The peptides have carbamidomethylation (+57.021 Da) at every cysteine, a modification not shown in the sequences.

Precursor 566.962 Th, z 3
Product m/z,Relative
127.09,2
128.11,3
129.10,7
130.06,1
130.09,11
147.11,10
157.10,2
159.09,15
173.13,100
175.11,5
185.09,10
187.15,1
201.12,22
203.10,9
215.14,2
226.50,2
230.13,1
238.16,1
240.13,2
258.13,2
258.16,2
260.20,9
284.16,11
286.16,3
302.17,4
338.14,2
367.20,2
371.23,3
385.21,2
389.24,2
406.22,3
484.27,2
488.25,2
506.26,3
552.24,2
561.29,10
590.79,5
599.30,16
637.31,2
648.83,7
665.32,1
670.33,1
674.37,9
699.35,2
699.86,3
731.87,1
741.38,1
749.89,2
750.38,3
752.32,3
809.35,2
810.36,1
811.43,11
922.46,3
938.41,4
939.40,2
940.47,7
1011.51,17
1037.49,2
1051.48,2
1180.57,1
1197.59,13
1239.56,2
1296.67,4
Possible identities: {"SLTTVWAEHLGDELK": "confident"}
Molecular formula: C76H119N19O25 | Calculated monoisotopic mass: 1697.8625 Da | Intensity explained: 88% | Bonds covered: 12 of 14 | Measured neutral mass: 1697.864 Da | Residues the ladder does not order: S1-L2, G11-D12
Matched peaks: 173.13 [a2], 201.12 [b2], 1011.51 [y9], 599.30 [y10^2+], 159.09 [imm W], 1197.59 [y10], 130.09 [y1-NH3], 284.16 [b3-H2O], 811.43 [y7], 147.11 [y1], 185.09 [internal TT-H2O], 561.29 [y5], 674.37 [y6], 203.10 [internal TT], 260.20 [y2], 648.83 [y11^2+], 940.47 [y8], 129.10 [y1-H2O], 175.11 [internal TT-CO], 590.79 [y10-NH3^2+], 302.17 [b3], 1296.67 [y11], 406.22 [y7^2+], 286.16 [internal VW], 750.38 [y13^2+ isotope], 922.46 [y8-H2O], 371.23 [y3-H2O], 506.26 [y9^2+], 749.89 [y13^2+], 385.21 [b4-H2O], 389.24 [y3], 258.13 [internal WA], 699.35 [y12^2+], 338.14 [internal AEH], 488.25 [internal TTVW], 484.27 [b5-H2O], 215.14 [internal LT], 230.13 [internal WA-CO], 741.38 [b7-H2O], 1180.57 [y10-NH3], 187.15 [internal LT-CO]

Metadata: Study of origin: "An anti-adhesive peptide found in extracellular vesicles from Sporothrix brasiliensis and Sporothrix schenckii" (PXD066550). The biological source of the sample is Sporothrix sp. Digestion: trypsin. Acquisition details: instrument Orbitrap Exploris 480, fragmentation HCD.